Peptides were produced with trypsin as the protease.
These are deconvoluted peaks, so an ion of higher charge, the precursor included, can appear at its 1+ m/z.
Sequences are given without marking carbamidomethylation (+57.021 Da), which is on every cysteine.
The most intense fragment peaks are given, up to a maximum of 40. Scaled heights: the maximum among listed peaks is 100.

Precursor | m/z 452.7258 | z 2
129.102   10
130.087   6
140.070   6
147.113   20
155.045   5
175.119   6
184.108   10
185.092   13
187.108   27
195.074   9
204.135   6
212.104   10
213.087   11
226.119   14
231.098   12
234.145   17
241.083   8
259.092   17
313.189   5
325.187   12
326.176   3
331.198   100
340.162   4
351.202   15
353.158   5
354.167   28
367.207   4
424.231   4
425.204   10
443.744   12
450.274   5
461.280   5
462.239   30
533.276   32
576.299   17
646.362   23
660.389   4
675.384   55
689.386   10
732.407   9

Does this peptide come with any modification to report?
No, none.

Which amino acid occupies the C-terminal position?
That is lysine (K).

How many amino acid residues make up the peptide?
8 residues in total.

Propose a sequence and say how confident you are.
1) EELAMPSK (99%)

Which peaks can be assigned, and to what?
y1 at 147.113, y2 at 234.145, y3 at 331.198, y4 at 462.239, y5 at 533.276, y6 at 646.362, b2 at 259.092, y1-H2O at 129.102, y1-NH3 at 130.087, y3-H2O at 313.189, b2-H2O at 241.083, b3-H2O at 354.167, b4-H2O at 425.204, a2 at 231.098, internal-PS at 185.092

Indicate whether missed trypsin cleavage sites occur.
There are none.

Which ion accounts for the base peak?
m/z 331.198 is y3: the last 3 residues (PSK), charge 1+.

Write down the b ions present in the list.
b2.

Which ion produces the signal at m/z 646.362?
Ion: y6. m/z: 646.362. Corresponds to the last 6 residues (LAMPSK), charge 1+.